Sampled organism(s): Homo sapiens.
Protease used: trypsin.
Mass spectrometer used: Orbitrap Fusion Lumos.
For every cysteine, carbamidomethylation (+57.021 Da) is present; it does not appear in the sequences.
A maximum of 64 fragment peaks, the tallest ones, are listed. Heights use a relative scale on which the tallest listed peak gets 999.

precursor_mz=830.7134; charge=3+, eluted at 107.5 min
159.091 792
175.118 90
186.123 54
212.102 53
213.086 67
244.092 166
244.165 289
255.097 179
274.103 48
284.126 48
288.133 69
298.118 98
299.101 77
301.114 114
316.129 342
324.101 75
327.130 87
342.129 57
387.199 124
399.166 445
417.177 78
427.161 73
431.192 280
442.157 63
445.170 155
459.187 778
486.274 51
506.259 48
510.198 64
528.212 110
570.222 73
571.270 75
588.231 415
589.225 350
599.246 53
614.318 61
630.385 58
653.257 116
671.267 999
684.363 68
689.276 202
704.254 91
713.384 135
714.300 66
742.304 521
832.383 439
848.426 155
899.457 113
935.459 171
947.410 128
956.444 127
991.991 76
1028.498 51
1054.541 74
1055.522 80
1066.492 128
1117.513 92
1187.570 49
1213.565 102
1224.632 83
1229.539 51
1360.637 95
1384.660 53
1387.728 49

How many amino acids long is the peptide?
21 residues.

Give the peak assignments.
y(2) +PK	244.165
y(4) +FD	506.259
y(7) +PND	832.383
y(8) +D	947.410
y(10) +GL	1117.513
b(2) +DQ	244.092
b(5) +LKE	614.318
b(6) +V	713.384
b(7) +W	899.457
b(8) +E	1028.498
b(18) 2+	1066.492
internal TDG	274.103
internal DPN	327.130
internal WEE-H2O	427.161
internal DPND	442.157
internal WEE	445.170
internal PNDFD	589.225
Imm-W	159.091

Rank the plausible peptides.
DQLKEVWEETDGLDPNDFDPK - 0.99

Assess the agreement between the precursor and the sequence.
m/z calculated: 830.7151. Resulting error: -2.0 ppm.

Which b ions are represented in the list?
b2, b5, b6, b7, b8 and b18.